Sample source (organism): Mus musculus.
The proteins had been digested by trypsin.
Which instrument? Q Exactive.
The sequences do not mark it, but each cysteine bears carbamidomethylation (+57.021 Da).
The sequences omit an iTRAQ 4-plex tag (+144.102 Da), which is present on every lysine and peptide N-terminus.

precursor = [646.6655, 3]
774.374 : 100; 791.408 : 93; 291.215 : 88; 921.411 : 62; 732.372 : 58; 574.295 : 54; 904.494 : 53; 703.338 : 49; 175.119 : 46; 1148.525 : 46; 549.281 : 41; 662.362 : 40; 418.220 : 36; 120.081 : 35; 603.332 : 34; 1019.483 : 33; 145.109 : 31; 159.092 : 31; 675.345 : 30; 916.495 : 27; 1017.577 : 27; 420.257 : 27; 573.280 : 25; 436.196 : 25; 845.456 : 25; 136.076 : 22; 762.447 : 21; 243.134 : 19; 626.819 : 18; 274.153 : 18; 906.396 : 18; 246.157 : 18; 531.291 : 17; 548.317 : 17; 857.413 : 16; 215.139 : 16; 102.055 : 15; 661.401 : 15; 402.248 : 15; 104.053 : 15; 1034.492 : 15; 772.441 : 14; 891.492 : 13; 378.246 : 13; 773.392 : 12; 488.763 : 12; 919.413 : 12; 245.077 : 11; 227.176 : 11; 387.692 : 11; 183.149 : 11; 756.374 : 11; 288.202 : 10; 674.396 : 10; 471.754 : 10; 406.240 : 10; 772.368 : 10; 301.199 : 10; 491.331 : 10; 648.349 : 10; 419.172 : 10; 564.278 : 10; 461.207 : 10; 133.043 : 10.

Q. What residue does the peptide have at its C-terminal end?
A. R, arginine.

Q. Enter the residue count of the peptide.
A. The peptide has 16 residues.

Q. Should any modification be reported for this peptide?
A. The answer is yes: oxidation on M8.

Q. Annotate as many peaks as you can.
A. 175.119 y1, 436.196 y3, 549.281 y4, 662.362 y5, 791.408 y6, 904.494 y7, 1017.577 y8, 301.199 b2, 574.295 b5, 703.338 b6, 774.374 b7, 921.411 b8, 1034.492 b9, 419.172 y3-NH3, 773.392 y6-H2O, 387.692 y6-NH3++, 857.413 b8-CH4SO, 675.345 a6, 215.139 internal-IE-CO, 227.176 internal-LI, 243.134 internal-IE, 245.077 internal-DE, 461.207 internal-EAM[Oxidation]L, 102.055 imm E, 104.053 imm M, 133.043 imm C(cam), 145.109 whole tag

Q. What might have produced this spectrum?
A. GVGTDEAM[Oxidation]LIEILCTR (prob. 98%)